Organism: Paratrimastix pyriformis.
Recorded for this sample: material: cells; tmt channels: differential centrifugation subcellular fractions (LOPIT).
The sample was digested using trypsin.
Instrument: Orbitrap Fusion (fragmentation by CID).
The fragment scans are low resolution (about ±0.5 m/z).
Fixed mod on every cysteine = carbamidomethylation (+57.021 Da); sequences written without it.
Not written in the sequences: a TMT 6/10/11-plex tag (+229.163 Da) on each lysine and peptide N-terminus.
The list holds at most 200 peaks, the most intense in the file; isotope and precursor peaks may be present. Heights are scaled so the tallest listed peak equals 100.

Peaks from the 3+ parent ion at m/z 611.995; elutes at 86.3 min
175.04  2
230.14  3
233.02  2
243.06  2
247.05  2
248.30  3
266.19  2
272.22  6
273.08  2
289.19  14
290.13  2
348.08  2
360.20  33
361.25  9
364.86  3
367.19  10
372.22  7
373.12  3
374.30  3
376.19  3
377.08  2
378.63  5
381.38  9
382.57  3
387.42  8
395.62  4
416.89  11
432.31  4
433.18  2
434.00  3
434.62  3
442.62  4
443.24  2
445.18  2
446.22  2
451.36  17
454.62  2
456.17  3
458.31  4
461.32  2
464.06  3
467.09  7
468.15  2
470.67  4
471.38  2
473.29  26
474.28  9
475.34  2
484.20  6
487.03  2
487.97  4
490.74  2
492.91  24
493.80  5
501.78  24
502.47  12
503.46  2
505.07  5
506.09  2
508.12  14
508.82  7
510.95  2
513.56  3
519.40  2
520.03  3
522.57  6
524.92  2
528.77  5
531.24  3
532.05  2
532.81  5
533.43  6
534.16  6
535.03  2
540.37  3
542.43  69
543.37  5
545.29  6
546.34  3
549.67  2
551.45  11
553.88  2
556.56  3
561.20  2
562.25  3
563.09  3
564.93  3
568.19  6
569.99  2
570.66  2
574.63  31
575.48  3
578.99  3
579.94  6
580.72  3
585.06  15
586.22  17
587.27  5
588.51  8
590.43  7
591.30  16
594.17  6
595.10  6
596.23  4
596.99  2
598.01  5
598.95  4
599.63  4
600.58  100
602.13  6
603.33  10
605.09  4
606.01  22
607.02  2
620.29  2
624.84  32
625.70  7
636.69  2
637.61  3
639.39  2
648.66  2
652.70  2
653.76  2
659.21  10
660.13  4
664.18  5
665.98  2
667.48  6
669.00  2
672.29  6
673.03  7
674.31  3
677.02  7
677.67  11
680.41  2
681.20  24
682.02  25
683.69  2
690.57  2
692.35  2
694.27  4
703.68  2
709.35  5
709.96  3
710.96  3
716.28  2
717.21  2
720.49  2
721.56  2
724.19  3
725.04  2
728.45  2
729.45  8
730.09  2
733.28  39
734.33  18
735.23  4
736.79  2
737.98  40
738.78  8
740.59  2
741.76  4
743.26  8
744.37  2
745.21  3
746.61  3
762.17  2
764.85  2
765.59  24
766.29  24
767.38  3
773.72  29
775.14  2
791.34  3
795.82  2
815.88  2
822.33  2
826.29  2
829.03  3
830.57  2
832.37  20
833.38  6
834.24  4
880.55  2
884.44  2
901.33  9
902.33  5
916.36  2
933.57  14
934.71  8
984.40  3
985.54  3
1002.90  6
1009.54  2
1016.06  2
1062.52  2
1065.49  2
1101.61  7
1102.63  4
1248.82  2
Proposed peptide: SDLNNQTVM[Oxidation]IIANR [99%]
PTMs: oxidation on M9 | Calculated mass: 1832.9617 Da | Matched intensity: 43% | Bonds covered: 10 of 13 | Observed mass: 1832.963 Da | Residues whose order the peaks leave open: S1-D2, N5-Q6, N13-R14
Explained peaks:
ion	m/z
y2	289.19
y3	360.20
y4	473.29
y5	586.22
y6	733.28
y6++	367.19
y7	832.37
y7++	416.89
y8	933.57
y10++	588.51
b2	432.31
b3	545.29
b4	659.21
b6	901.33
b6++	451.36
b7++	501.78
b8	1101.61
b8++	551.45
b9++	624.84
b10++	681.20
b11++	737.98
b12++	773.72
b7-H2O++	492.91
b8-H2O++	542.43
parent-H2O+++	606.01
y3 iso1	361.25
y4 iso1	474.28
y5 iso1	587.27
b4 iso1	660.13
y6 iso1	734.33
y7 iso1	833.38
b6 iso1	902.33
y8 iso1	934.71
b8 iso1	1102.63